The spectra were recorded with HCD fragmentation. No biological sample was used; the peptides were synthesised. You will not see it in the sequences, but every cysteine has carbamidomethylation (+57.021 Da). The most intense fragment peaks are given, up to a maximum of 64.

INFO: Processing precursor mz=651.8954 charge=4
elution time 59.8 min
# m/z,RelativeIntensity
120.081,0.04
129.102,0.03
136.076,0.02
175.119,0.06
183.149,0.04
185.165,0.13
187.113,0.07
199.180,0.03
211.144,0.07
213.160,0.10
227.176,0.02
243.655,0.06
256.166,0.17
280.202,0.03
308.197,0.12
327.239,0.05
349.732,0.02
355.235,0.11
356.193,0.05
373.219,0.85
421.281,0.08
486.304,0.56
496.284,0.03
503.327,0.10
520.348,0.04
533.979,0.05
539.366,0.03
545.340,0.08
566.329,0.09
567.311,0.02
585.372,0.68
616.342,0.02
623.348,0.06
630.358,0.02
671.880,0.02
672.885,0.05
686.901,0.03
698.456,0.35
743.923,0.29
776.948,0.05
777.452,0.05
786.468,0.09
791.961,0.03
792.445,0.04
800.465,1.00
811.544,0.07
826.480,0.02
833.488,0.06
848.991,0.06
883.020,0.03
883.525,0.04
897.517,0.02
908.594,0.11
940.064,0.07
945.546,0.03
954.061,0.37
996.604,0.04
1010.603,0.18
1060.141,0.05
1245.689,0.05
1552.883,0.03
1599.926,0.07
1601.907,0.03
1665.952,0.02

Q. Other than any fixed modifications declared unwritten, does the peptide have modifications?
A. No, none.

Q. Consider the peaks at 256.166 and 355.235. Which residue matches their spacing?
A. Difference 99.069, in line with valine (V) (residue mass 99.068).

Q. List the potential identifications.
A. AAIVPLKDSLNHLNLPPLLVLPTR (99%)

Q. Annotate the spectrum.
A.
800.465: b(15)++
373.219: y(3)
585.372: y(5)
486.304: y(4)
954.061: b(18)++
698.456: y(6)
743.923: b(14)++
1010.603: b(19)++
256.166: b(3)
185.165: int. IV-CO
308.197: int. LPP
355.235: b(4)
908.594: y(8)
503.327: y(9)++
213.160: int. IV
566.329: b(16)+++
421.281: int. LPPL
211.144: int. PL
811.544: y(7)
187.113: y(3)++
1599.926: b(15)
175.119: y(1)
243.655: y(4)++
848.991: b(16)++
1060.141: b(20)++
327.239: a(4)
356.193: y(3)-NH3
533.979: b(15)+++
183.149: int. PL-CO
520.348: int. PPLLV
686.901: b(13)++
496.284: b(14)+++
945.546: b(18)-NH3++
199.180: int. LL-CO
349.732: y(6)++
630.358: b(12)++
897.517: b(17)++
227.176: int. LL

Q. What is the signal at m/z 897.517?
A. The peak at m/z 897.517 is assigned to b(17)++, which represents the first 17 residues (AAIVPLKDSLNHLNLPP), charge 2+.